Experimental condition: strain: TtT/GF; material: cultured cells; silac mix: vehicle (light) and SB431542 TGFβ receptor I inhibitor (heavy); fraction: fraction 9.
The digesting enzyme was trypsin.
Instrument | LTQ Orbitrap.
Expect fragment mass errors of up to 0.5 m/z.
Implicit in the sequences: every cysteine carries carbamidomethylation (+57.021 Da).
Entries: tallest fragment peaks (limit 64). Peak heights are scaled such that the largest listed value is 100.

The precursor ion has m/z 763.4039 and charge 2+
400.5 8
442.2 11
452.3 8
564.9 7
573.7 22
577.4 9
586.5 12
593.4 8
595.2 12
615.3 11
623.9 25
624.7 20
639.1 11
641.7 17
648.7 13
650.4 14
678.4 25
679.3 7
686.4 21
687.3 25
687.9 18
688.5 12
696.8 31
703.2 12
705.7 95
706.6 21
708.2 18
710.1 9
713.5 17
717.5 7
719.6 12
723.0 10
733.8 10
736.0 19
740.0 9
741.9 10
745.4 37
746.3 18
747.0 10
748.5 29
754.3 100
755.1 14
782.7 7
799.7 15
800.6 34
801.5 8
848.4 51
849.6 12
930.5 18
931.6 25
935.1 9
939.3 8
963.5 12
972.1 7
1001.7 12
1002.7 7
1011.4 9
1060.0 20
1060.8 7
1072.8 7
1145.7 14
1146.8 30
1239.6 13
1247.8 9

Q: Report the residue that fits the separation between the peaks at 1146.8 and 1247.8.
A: A difference of 101.0 is observed; it matches threonine (T), residue mass 101.0.

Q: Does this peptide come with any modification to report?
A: Yes. What should be reported: a heavy SILAC label on K13 and a heavy SILAC label on K14.

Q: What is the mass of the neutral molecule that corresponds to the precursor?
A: Neutral mass: 1524.793 Da; formula: (m/z − 1.00728) × 2.

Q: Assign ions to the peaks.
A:
- y_3 +LK[+6.0201]K[+6.0201], 400.5
- y_5 +GE, 586.5
- y_7 +LT, 800.6
- y_8 +M, 931.6
- y_11 +SGA, 1146.8
- y_12 +T, 1247.8
- y_12²⁺, 624.7
- b_6, 595.2
- b_12, 1239.6
- y_7-H2O, 782.7
- y_11-H2O²⁺, 564.9
- b_6-H2O, 577.4
- b_7-H2O, 708.2
- precursor-H2O²⁺, 754.3
- y_7 isotope, 801.5

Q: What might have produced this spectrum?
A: DYTSGAMLTGELK[+6.0201]K[+6.0201] - 0.99

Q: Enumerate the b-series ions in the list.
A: b6 and b12.

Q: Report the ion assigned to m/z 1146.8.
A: Identity of m/z 1146.8: y_11 - the last 11 residues (SGAMLTGELKK), charge 1+.

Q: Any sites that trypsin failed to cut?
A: No.